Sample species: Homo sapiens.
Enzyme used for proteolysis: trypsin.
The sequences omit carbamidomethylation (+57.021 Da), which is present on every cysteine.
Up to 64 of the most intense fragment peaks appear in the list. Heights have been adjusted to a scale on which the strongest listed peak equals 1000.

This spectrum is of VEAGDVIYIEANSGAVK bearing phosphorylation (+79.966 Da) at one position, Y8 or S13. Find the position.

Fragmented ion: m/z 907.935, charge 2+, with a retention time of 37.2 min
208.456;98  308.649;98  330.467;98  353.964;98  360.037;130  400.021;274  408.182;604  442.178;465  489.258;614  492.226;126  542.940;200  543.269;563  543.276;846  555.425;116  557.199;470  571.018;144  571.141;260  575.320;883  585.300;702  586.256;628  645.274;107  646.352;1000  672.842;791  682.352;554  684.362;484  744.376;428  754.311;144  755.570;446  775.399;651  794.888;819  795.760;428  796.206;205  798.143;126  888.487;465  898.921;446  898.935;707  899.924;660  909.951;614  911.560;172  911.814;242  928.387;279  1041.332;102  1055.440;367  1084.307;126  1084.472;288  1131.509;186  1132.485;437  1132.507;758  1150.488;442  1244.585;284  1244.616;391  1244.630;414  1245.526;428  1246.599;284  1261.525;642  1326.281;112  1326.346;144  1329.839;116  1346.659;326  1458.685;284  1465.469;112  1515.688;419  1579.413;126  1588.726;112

Fits Y8, not S13: y6 at 575.320, y7 at 646.352 and y8 at 775.399. So it is Y8: VEAGDVIY(ph)IEANSGAVK.

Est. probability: 0.99
Peak annotations: 557.199: internal Y(ph)IEA | 575.320: y6 | 646.352: y7 | 684.362: b7 | 775.399: y8 | 888.487: y9 | 898.921: prec-H2O^2+ | 1131.509: y10 | 1244.585: y11 | 1458.685: y13 | 1515.688: y14